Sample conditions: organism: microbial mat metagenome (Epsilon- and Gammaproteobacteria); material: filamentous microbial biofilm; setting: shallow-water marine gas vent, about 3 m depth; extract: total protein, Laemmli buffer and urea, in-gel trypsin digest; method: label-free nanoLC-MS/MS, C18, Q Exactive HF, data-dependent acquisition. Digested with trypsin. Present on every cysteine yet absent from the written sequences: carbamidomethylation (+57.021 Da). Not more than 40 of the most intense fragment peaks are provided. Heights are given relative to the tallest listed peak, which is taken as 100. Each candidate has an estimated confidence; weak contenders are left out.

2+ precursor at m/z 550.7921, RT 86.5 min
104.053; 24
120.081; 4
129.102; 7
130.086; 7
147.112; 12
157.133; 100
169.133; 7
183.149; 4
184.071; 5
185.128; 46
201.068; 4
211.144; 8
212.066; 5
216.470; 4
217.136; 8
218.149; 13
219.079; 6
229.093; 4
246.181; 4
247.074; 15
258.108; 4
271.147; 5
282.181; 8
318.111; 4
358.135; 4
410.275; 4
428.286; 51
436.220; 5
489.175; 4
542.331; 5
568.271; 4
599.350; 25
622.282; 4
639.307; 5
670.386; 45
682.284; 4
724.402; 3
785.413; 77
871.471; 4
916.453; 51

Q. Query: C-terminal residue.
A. It is lysine (K).

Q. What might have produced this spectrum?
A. ALMDAGNPLAK
Confidence: 99%

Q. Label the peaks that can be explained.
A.
- a2+, 157.133
- y8+, 785.413
- y4+, 428.286
- y9+, 916.453
- b2+, 185.128
- y7+, 670.386
- y6+, 599.350
- immonium M, 104.053
- int MD, 247.074
- y2+, 218.149
- y1+, 147.112
- int PLA, 282.181
- int PL, 211.144
- y1-H2O+, 129.102
- y1-NH3+, 130.086
- int MD-CO, 219.079
- y5+, 542.331
- int MDA, 318.111
- int DAGN, 358.135
- int PL-CO, 183.149
- y4-H2O+, 410.275

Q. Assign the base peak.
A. mz=157.133; ion=a2+; description=the first 2 residues (AL), charge 1+, minus CO

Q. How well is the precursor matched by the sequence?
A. From the calculated m/z, 550.7921, an error of +0.1 ppm follows.

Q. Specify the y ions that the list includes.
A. y1, y2, y4, y5, y6, y7, y8 and y9.

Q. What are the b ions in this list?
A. b2.